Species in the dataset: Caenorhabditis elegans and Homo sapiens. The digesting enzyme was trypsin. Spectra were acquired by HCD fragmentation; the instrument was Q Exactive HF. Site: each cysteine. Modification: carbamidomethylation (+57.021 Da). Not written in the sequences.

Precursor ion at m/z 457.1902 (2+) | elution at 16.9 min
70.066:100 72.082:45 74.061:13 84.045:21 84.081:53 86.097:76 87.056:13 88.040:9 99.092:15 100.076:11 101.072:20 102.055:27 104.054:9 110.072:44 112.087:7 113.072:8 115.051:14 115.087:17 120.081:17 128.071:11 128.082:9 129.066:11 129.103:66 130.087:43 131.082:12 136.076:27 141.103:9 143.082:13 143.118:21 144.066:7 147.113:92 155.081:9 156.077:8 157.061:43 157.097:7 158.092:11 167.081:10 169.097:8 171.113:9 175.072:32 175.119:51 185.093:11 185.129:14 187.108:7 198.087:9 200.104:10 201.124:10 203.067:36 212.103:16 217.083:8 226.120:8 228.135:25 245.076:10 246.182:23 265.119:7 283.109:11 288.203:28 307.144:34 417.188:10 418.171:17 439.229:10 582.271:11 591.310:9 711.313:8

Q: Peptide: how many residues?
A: It has 7 residues.

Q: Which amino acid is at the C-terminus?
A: Lysine, written K.

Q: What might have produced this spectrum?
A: SDEFQCK
Estimated probability: 95%

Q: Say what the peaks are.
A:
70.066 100 ?
72.082 45 ?
74.061 13 ?
84.045 21 imm. E-H2O
84.081 53 imm. K-NH3
86.097 76 ?
87.056 13 ?
88.040 9 imm. D
99.092 15 ?
100.076 11 ?
101.072 20 imm. Q
102.055 27 imm. E
104.054 9 ?
110.072 44 ?
112.087 7 ?
113.072 8 ?
115.051 14 ?
115.087 17 ?
120.081 17 imm. F
128.071 11 ?
128.082 9 ?
129.066 11 ?
129.103 66 y1-H2O
130.087 43 y1-NH3
131.082 12 ?
136.076 27 ?
141.103 9 ?
143.082 13 ?
143.118 21 ?
144.066 7 ?
147.113 92 y1
155.081 9 ?
156.077 8 ?
157.061 43 ?
157.097 7 ?
158.092 11 ?
167.081 10 ?
169.097 8 ?
171.113 9 ?
175.072 32 a2
175.119 51 ?
185.093 11 ?
185.129 14 ?
187.108 7 ?
198.087 9 ?
200.104 10 ?
201.124 10 ?
203.067 36 b2
212.103 16 ?
217.083 8 ?
226.120 8 ?
228.135 25 ?
245.076 10 ?
246.182 23 ?
265.119 7 ?
283.109 11 ?
288.203 28 ?
307.144 34 y2
417.188 10 ?
418.171 17 y3-NH3
439.229 10 ?
582.271 11 y4
591.310 9 ?
711.313 8 y5

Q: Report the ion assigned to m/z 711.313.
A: Ion: y5. m/z: 711.313. Corresponds to the last 5 residues (EFQCK), charge 1+.

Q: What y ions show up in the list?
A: y1, y2, y4 and y5.

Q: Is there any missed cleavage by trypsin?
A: None were missed.

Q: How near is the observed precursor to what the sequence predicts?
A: From the calculated m/z, 457.1896, an error of +1.2 ppm follows.